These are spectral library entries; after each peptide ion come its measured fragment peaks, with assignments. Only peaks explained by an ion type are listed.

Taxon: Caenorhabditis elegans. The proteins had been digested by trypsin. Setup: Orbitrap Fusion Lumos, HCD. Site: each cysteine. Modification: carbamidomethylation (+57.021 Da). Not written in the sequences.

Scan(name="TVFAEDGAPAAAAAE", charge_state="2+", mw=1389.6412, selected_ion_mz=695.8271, productMz=[143.082, 148.061, 169.098, 173.130, 201.088, 201.124, 219.099, 240.136, 290.136, 311.173, 348.198, 382.210, 600.298, 773.347, 791.365, 959.445, 1030.495], intensity=[17, 59, 20, 50, 19, 64, 100, 53, 20, 40, 24, 35, 36, 47, 65, 47, 38], label=["int AA", "y(1)", "int AP", "a(2)", "y(2)-H2O", "b(2)", "y(2)", "int APA", "y(3)", "int APAA", "b(3)", "int PAAAA", "y(7)", "b(8)-H2O", "b(8)", "b(10)", "b(11)"])
How sure: high, 99%

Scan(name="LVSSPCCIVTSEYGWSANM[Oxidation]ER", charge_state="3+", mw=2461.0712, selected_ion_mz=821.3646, productMz=[136.076, 159.092, 173.130, 175.119, 185.165, 189.088, 201.124, 213.160, 216.114, 244.109, 258.091, 304.161, 369.216, 418.125, 451.199, 501.243, 531.209, 565.243, 572.280, 630.276, 636.280, 659.315, 723.312, 731.327, 804.342, 845.393, 899.401, 902.417, 909.392, 917.425, 948.409, 949.388, 966.415, 998.474, 1016.490, 1065.477, 1099.537, 1129.472, 1258.515, 1281.547, 1282.561, 1382.603, 1446.610, 1545.691], intensity=[35, 56, 6, 16, 39, 6, 6, 33, 9, 11, 7, 7, 6, 13, 9, 8, 24, 34, 30, 19, 41, 69, 100, 14, 22, 27, 27, 66, 34, 25, 11, 8, 71, 13, 10, 28, 7, 34, 7, 10, 12, 16, 12, 8], label=["imm(Y)", "imm(W)", "int VT-CO", "y(1)", "a(2)", "int TS", "int VT", "b(2)", "int GW-CO", "int GW", "int PC", "y(2)", "b(4)-H2O", "int PCC", "y(3)", "y(4)-CH4SO", "int PCCI", "y(4)", "y(5)-CH4SO", "int PCCIV", "y(5)", "y(6)-CH4SO", "y(6)", "int PCCIVT", "b(7)", "y(7)-CH4SO", "b(8)-H2O", "y(8)-CH4SO", "y(7)", "b(8)", "y(8)-H2O", "y(8)-NH3", "y(8)", "b(9)-H2O", "b(9)", "y(9)-CH4SO", "b(10)-H2O", "y(9)", "y(10)", "y(11)-CH4SO", "y(11)-CH4SO M+1", "y(12)-CH4SO", "y(12)", "y(13)"])
How sure: high, 99%

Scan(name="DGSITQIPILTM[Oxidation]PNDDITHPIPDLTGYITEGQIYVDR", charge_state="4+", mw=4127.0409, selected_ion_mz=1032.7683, productMz=[136.076, 175.120, 183.150, 197.130, 211.145, 215.141, 230.114, 231.099, 242.078, 260.089, 290.147, 324.231, 326.172, 343.199, 345.178, 355.163, 373.175, 389.217, 425.279, 456.211, 474.223, 552.281, 572.314, 584.271, 602.282, 647.309, 665.364, 687.368, 697.354, 698.349, 715.365, 793.413, 850.444, 925.498, 979.486, 1038.572, 1063.517, 1080.535, 1138.584, 1193.618, 1356.674, 1364.647, 1413.695, 1421.702, 1486.716, 1514.734, 1839.906], intensity=[18, 18, 12, 4, 17, 4, 12, 6, 6, 12, 9, 9, 4, 9, 5, 9, 5, 10, 5, 11, 7, 34, 10, 19, 19, 5, 25, 5, 18, 13, 36, 9, 75, 4, 36, 4, 6, 100, 4, 25, 4, 10, 14, 13, 4, 7, 7], label=["imm(Y)", "y(1)", "int IP-CO", "int IT-H2O", "int IP", "int IT", "int TQ", "int TE", "b(3)-H2O", "b(3)", "y(2)", "int IPI", "int IPD", "int ITQ", "a(4)", "b(4)-H2O", "b(4)", "y(3)", "int PILT", "b(5)-H2O", "b(5)", "y(4)", "int PILTM[Oxidation]", "b(6)-H2O", "b(6)", "int PDLTGY", "y(5)", "a(7)", "b(7)-H2O", "b(7)-NH3", "b(7)", "y(6)", "y(7)", "b(9)", "y(8)", "b(10)", "y(9)-NH3", "y(9)", "y(30)³⁺", "y(10)", "y(11)", "y(24)-NH3²⁺", "y(12)", "y(25)²⁺", "y(26)-NH3²⁺", "y(13)", "y(16)"])
How sure: high, 99%

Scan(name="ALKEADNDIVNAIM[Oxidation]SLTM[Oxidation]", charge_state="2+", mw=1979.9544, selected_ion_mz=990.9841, productMz=[166.053, 201.123, 214.119, 217.065, 235.076, 249.091, 267.102, 348.160, 380.187, 442.267, 449.208, 592.307, 614.258, 627.827, 628.327, 857.410, 970.479, 1069.556, 1183.576, 1350.700, 1367.725], intensity=[28, 12, 10, 13, 13, 11, 100, 12, 14, 16, 20, 14, 19, 13, 31, 22, 26, 13, 13, 21, 19], label=["y(1)", "int SL", "int VN", "int M[Oxidation]S-H2O", "int M[Oxidation]S", "y(2)-H2O", "y(2)", "int IM[Oxidation]S", "y(3)", "b(4)", "y(4)-H2O", "b(11)²⁺", "y(5)", "b(12)²⁺", "b(6)", "b(8)", "b(9)", "b(10)", "b(11)", "b(13)-NH3", "b(13)"])
How sure: high, 99%

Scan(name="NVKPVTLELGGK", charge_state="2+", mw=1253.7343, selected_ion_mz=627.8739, productMz=[129.102, 147.113, 186.124, 201.123, 204.134, 214.119, 261.155, 374.241, 503.287, 521.322, 540.306, 619.368, 653.391, 717.414, 913.538, 1041.631], intensity=[31, 7, 30, 3, 3, 11, 7, 10, 4, 24, 5, 6, 4, 6, 100, 12], label=["y(1)-H2O", "y(1)", "a(2)", "int VT", "y(2)", "b(2)", "y(3)", "y(4)", "y(5)", "y(10)²⁺", "int PVTLE", "precursor-NH3²⁺", "int PVTLEL", "y(7)", "y(9)", "y(10)"])
How sure: high, 99%

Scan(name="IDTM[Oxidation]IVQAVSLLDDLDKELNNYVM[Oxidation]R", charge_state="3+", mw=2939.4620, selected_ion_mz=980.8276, productMz=[136.076, 175.119, 201.123, 229.119, 299.173, 312.154, 330.169, 364.120, 459.193, 477.204, 590.290, 763.361, 812.378, 877.429, 925.447, 945.485, 977.493, 990.501, 995.019, 1027.031, 1030.539, 1054.516, 1062.534, 1117.559, 1118.051, 1126.574, 1144.107, 1176.101, 1182.594, 1232.650, 1233.635, 1297.661, 1461.747, 1640.744, 1689.849], intensity=[15, 28, 22, 41, 41, 46, 36, 37, 67, 100, 43, 24, 35, 23, 37, 65, 36, 46, 35, 30, 78, 46, 52, 33, 54, 61, 87, 62, 40, 32, 57, 33, 35, 36, 44], label=["imm(Y)", "y(1)", "a(2)", "b(2)", "int VQA", "b(3)-H2O", "b(3)", "int DTM[Oxidation]", "b(4)-H2O", "b(4)", "b(5)", "y(12)²⁺", "y(6)", "y(14)²⁺", "y(7)", "y(16)-CH4SO²⁺", "y(16)²⁺", "y(8)-CH4SO", "y(17)-CH4SO²⁺", "y(17)²⁺", "y(18)-CH4SO²⁺", "y(8)", "y(18)²⁺", "y(19)-H2O²⁺", "y(19)-NH3²⁺", "y(19)²⁺", "y(20)-CH4SO²⁺", "y(20)²⁺", "y(9)", "y(21)²⁺", "y(10)-CH4SO", "y(22)-NH3²⁺", "y(12)-CH4SO", "y(13)", "y(14)-CH4SO"])
How sure: high, 99%